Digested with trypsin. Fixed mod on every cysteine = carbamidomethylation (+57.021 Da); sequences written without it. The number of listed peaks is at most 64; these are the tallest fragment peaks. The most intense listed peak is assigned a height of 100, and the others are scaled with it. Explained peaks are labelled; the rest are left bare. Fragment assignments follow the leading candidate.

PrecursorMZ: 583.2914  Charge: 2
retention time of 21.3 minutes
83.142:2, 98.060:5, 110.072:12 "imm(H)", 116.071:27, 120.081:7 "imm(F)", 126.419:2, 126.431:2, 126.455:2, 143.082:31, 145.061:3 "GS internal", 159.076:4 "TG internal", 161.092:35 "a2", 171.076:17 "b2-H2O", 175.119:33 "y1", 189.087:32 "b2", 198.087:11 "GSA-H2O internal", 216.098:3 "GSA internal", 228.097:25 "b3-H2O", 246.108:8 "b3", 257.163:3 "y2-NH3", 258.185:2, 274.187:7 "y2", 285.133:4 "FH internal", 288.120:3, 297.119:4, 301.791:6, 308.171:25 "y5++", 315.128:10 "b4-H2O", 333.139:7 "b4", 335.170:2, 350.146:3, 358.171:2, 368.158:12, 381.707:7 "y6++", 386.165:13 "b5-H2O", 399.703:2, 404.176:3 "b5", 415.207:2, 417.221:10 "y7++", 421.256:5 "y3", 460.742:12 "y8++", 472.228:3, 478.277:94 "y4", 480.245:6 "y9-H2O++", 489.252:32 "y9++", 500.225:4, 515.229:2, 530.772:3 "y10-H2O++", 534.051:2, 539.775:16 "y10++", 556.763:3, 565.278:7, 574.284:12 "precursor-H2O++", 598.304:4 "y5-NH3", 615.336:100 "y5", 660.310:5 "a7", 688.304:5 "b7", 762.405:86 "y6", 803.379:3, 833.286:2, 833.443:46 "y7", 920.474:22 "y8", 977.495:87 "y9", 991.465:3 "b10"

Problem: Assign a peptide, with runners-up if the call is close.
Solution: STGSAFHGFVR [almost certain, 99%]

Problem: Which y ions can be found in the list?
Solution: y1, y2, y3, y4, y5, y6, y7, y8, y9 and y10.

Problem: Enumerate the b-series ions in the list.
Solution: b2, b3, b4, b5, b7 and b10.

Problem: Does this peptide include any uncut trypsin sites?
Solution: Missed cleavages: none.